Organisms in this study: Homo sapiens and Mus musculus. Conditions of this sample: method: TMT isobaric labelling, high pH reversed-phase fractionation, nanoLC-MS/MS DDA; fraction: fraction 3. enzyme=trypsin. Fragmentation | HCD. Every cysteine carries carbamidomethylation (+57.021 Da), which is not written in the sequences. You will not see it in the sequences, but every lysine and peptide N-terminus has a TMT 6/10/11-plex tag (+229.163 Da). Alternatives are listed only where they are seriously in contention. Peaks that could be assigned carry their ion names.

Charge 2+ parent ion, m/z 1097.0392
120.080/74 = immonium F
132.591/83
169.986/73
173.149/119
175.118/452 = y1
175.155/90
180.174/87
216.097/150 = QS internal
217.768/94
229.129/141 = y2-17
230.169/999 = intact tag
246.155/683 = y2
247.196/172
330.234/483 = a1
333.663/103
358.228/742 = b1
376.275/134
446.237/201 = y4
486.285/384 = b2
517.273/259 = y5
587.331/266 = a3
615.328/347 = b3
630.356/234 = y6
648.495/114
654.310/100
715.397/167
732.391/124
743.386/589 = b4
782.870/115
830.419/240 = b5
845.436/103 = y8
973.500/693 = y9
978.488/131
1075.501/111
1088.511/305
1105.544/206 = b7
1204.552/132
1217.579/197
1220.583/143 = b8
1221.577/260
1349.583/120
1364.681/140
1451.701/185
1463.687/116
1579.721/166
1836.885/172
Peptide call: QQEQSFQDQNTLAAEAR (firm)
Modifications: only the fixed ones
Molecular formula: C88[13C]4H146N27[15N]O34
Mass error: -1.0 ppm
Intensity explained: 67%
Protein match: tRNA-splicing endonuclease subunit Sen34 (Tsen34, Q8BMZ5)
Residues: 89-105
Species: Mus musculus
Observed mass: 2192.064 Da